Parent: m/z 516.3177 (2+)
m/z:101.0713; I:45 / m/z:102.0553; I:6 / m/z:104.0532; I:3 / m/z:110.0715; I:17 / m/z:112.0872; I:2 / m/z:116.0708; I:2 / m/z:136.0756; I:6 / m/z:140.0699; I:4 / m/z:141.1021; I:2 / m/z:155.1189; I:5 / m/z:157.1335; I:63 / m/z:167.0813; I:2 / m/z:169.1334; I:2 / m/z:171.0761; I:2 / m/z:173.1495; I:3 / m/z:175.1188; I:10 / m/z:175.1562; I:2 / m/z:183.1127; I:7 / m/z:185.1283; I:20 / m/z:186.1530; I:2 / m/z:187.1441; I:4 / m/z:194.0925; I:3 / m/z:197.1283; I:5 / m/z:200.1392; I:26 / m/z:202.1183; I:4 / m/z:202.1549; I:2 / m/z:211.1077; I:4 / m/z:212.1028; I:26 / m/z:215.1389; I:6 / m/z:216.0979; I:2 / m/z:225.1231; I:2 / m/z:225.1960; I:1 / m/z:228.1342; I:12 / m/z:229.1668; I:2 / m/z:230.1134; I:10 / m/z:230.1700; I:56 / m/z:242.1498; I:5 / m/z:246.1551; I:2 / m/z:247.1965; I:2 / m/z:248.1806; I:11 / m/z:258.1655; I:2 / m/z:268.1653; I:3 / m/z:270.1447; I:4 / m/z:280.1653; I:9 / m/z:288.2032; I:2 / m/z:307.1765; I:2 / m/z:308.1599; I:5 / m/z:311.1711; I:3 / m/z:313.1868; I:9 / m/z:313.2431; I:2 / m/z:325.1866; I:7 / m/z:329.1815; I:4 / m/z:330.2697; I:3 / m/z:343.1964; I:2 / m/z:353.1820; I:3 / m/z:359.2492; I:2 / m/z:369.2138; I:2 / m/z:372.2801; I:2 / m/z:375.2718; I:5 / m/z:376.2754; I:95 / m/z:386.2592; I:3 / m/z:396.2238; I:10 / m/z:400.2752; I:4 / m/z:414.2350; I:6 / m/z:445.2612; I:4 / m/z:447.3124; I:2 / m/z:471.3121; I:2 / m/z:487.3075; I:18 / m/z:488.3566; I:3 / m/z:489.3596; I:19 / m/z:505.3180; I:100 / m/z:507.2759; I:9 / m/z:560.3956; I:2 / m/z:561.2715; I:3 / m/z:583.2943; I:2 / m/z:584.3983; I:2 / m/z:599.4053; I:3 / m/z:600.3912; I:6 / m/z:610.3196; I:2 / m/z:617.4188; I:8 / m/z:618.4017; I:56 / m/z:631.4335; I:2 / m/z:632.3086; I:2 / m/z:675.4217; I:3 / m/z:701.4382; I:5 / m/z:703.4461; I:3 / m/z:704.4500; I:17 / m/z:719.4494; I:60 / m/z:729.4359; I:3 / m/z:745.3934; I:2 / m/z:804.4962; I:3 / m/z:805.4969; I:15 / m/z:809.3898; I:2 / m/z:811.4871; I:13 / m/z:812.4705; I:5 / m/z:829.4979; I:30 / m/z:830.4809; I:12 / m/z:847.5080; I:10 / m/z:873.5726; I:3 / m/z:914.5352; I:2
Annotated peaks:
- y1+, 376.2754
- y2+, 505.3180
- y3+, 618.4017
- y4+, 719.4494
- y5+, 847.5080
- b2+, 185.1283
- b3+, 313.1868
- b4+, 414.2350
- y1-NH3+, 359.2492
- y2-H2O+, 487.3075
- y3-H2O+, 600.3912
- y4-H2O+, 701.4382
- y5-H2O+, 829.4979
- y5-NH3+, 830.4809
- b4-H2O+, 396.2238
- a2+, 157.1335
- int(TL-CO), 187.1441
- int(TL-H2O), 197.1283
- int(QT-CO), 202.1183
- int(QT-H2O), 212.1028
- int(TL), 215.1389
- int(QT), 230.1134
- int(IQ), 242.1498
- int(IQT-H2O), 325.1866
- int(IQT), 343.1964
- immonium Q, 101.0713
- immonium E, 102.0553
- whole tag, 230.1700
Top candidate: AIQTLEK[+229.1629] - 98%
Modifications: a TMT 6/10/11-plex tag on K7; Residues the ladder does not order: A1-I2

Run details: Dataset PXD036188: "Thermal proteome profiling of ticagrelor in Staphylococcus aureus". The material is from Staphylococcus aureus. Sample conditions: tmt mix: ticagrelor doses and temperatures (2D thermal proteome profiling). The protease here was trypsin. The mass spectrometer used for acquisition was Q Exactive.